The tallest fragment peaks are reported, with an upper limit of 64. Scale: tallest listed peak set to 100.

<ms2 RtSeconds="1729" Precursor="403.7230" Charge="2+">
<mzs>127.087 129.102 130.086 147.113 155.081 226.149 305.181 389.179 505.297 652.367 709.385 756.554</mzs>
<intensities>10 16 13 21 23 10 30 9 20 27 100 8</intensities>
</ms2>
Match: PGFSIGTK
Assignment confidence: 99%
Mods: none | Elemental formula: C37H59N9O11 | Monoisotopic mass: 805.4334 Da | Precursor mass error: -2.4 ppm | Intensity explained: 94% | Bond coverage: 6 of 7 | From protein: Acyl-CoA dehydrogenase (CPZ25_015210, A0A4P9CAK9) | Position in protein: 191-198 | Species: Eubacterium maltosivorans | Specificity: one end was not made by the enzyme | Order not fixed by the main ion series: G6-T7
Assigned peaks: a_2 127.087, y_1-H2O 129.102, y_1-NH3 130.086, y_1 147.113, b_2 155.081, y_3 305.181, b_4 389.179, y_5 505.297, y_6 652.367, y_7 709.385

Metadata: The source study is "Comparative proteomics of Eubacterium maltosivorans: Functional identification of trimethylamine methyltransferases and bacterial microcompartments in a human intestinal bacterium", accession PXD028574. Sample: Eubacterium maltosivorans. Experimental condition: material: cells; medium: basal medium with 2.5 g/L peptone and 2.5 g/L yeast extract; treatment: carnitine; dose: 20 mM; time: late exponential phase. The proteins had been digested by trypsin. The mass spectrometer used was Orbitrap Exploris 480, with HCD as the fragmentation method.